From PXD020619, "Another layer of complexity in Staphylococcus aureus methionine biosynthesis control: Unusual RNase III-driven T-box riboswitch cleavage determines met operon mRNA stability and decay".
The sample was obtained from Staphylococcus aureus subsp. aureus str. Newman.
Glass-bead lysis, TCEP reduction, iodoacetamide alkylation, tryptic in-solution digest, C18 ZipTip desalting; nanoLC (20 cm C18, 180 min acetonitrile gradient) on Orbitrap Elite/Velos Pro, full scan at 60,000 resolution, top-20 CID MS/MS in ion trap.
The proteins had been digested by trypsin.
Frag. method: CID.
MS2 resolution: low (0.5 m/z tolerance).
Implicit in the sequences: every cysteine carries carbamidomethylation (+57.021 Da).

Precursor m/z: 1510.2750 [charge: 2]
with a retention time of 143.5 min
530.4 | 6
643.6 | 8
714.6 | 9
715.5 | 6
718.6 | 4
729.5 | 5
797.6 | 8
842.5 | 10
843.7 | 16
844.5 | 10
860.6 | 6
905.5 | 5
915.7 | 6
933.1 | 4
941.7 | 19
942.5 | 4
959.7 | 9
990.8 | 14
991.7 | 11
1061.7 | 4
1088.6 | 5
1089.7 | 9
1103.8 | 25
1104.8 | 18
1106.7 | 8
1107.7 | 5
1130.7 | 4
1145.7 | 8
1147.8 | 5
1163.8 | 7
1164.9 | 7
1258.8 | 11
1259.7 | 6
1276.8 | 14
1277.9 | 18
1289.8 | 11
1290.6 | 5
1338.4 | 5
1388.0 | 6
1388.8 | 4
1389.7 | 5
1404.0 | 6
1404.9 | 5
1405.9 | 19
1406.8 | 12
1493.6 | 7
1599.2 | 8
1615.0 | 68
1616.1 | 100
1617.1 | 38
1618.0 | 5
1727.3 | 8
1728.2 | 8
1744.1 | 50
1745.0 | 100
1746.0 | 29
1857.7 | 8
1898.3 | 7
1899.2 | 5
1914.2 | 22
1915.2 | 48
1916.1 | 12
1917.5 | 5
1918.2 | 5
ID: SGSIELSDAVFGIEPNNSVLFEAINLQR (confidence 0.99)
PTMs: none
Monoisotopic mass: 3018.5298 Da
Precursor mass error: +1.9 ppm
Share of listed intensity explained: 47%
Bonds covered: 15 of 27
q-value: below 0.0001
Protein match: Large ribosomal subunit protein uL4 (rplD, A6QJ91)
Position in protein: 14-41
Organism: Staphylococcus aureus
Measured neutral mass: 3018.535 Da
Residues the ladder does not order: S1-I4, E5-A9, P15-N16, S18-V19, N25-R28
Ion assignments:
530.4 | 6 (y4)
643.6 | 8 (y5)
714.6 | 9 (y6)
715.5 | 6 (?)
718.6 | 4 (?)
729.5 | 5 (?)
797.6 | 8 (?)
842.5 | 10 (b9-H2O)
843.7 | 16 (y7)
844.5 | 10 (y7 13C)
860.6 | 6 (b9)
905.5 | 5 (?)
915.7 | 6 (?)
933.1 | 4 (?)
941.7 | 19 (b10-H2O)
942.5 | 4 (b10-H2O 13C)
959.7 | 9 (b10)
990.8 | 14 (y8)
991.7 | 11 (y8 13C)
1061.7 | 4 (?)
1088.6 | 5 (b11-H2O)
1089.7 | 9 (?)
1103.8 | 25 (y9)
1104.8 | 18 (y9 13C)
1106.7 | 8 (b11)
1107.7 | 5 (b11 13C)
1130.7 | 4 (?)
1145.7 | 8 (b12-H2O)
1147.8 | 5 (?)
1163.8 | 7 (b12)
1164.9 | 7 (y21-H2O++)
1258.8 | 11 (b13-H2O)
1259.7 | 6 (?)
1276.8 | 14 (b13)
1277.9 | 18 (?)
1289.8 | 11 (y11)
1290.6 | 5 (?)
1338.4 | 5 (y24++)
1388.0 | 6 (b14-H2O)
1388.8 | 4 (b14-H2O 13C)
1389.7 | 5 (?)
1404.0 | 6 (y12)
1404.9 | 5 (y12 13C)
1405.9 | 19 (b14)
1406.8 | 12 (b14 13C)
1493.6 | 7 (?)
1599.2 | 8 (?)
1615.0 | 68 (y14)
1616.1 | 100 (?)
1617.1 | 38 (?)
1618.0 | 5 (?)
1727.3 | 8 (?)
1728.2 | 8 (?)
1744.1 | 50 (y15)
1745.0 | 100 (?)
1746.0 | 29 (?)
1857.7 | 8 (?)
1898.3 | 7 (?)
1899.2 | 5 (?)
1914.2 | 22 (y17)
1915.2 | 48 (?)
1916.1 | 12 (?)
1917.5 | 5 (?)
1918.2 | 5 (?)